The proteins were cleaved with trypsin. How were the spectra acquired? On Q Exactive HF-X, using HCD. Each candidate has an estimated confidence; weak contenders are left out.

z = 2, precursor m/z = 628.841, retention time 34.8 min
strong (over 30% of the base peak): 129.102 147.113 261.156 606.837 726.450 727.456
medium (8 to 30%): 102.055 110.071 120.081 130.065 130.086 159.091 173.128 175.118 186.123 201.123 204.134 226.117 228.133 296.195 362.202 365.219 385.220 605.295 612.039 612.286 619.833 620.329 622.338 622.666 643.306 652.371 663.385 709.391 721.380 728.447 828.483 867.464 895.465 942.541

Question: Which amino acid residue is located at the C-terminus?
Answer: The residue is lysine (K).

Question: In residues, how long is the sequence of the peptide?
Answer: Its length is 12 residues.

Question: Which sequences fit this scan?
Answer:
* RVEPAVGWTGGK, secure, 99%

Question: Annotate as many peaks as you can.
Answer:
147.113  y1
204.134  y2
261.156  y3
362.202  y4
605.295  y6
385.220  b3
652.371  b6
709.391  b7
895.465  b8
129.102  y1-H2O
130.086  y1-NH3
186.123  y2-H2O
619.833  precursor-H2O++
620.329  precursor-NH3++
228.133  int AVG
102.055  E immonium
159.091  W immonium

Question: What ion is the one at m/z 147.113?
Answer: You are looking at y1 at m/z 147.113, which corresponds to the last residue (K), charge 1+.

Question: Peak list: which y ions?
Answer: y1, y2, y3, y4 and y6.